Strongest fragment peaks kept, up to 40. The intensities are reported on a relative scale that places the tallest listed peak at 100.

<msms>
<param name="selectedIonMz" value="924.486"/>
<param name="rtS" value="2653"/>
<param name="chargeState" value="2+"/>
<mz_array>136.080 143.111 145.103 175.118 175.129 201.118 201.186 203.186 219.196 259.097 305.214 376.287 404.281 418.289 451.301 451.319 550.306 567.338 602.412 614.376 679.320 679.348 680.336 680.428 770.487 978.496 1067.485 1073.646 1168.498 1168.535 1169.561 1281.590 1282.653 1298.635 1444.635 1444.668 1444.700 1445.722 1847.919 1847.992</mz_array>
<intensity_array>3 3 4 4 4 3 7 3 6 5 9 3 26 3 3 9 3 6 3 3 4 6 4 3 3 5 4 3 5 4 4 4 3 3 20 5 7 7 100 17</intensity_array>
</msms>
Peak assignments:
y1: 175.12
y4: 550.31
y5: 679.35
y8: 1067.49
y9: 1168.54
y10: 1281.59
y11: 1444.67
b1: 404.28
b2: 567.34
b3: 680.43
b8: 1298.64
b9: 1445.72
a1: 376.29
tag ion: 305.21
Best hit: (+304.21)-VYITSWDEFVER, probability 99%
Modifications: an iTRAQ 8-plex tag on the N-terminus; Chemical formula: C79[13C]7H126N19[15N]O25; Intensity explained: 27%; Observed mass: 1846.957 Da; Residues the ladder does not order: S5-D7, V10-E11

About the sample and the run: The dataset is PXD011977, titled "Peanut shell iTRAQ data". Sample organism: Arachis hypogaea. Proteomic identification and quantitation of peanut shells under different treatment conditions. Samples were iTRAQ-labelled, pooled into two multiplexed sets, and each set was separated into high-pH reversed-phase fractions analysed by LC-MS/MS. The sample: run type: fraction series; material: shell; extract: high-pH reversed-phase peptide fraction; itraq channels: mixed treatment conditions. enzyme=trypsin. For these measurements the instrument was TripleTOF 5600.